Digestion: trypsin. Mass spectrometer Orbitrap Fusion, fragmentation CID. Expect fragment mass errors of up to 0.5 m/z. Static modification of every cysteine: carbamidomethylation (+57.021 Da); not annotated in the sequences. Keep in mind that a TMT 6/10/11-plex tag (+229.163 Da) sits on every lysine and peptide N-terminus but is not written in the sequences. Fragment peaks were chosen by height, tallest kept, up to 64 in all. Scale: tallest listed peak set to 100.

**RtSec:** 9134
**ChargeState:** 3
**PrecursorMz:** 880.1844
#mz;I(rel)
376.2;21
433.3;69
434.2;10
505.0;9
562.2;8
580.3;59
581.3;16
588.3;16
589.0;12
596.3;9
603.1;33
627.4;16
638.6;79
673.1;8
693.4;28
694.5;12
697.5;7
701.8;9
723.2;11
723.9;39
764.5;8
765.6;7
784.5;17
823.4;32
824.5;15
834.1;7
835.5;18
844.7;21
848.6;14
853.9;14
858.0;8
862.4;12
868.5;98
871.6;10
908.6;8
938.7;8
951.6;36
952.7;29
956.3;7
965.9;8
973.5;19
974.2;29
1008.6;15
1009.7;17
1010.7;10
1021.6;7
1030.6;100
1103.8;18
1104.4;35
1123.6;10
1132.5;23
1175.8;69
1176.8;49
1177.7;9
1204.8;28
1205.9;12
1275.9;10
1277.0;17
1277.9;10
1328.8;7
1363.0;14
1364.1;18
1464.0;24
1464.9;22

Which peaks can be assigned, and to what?
376.2	y1+ +K
433.3	y2+ +G
580.3	y3+ +F
693.4	y4+ +L
764.5	y5+ +A
835.5	y6+ +A
1175.8	y10+
588.3	y10++
844.7	y16++
908.6	y17++ +Q
627.4	b4+
823.4	b6+ +PV
951.6	b7+ +Q
1008.6	b8+ +G
1204.8	b10+ +PV
603.1	b10++
1275.9	b11+ +A
638.6	b11++
1030.6	b20++
1103.8	b21++ +F
1132.5	b22++ +G
973.5	b19++ or y8-H2O+
434.2	y2+ iso1
581.3	y3+ iso1
694.5	y4+ iso1
1176.8	y10+ iso1
1205.9	b10+ iso1

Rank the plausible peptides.
ILGNPVQGPVASTPSGVAALFGK (prob. 99%)

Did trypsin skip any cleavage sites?
No site was missed.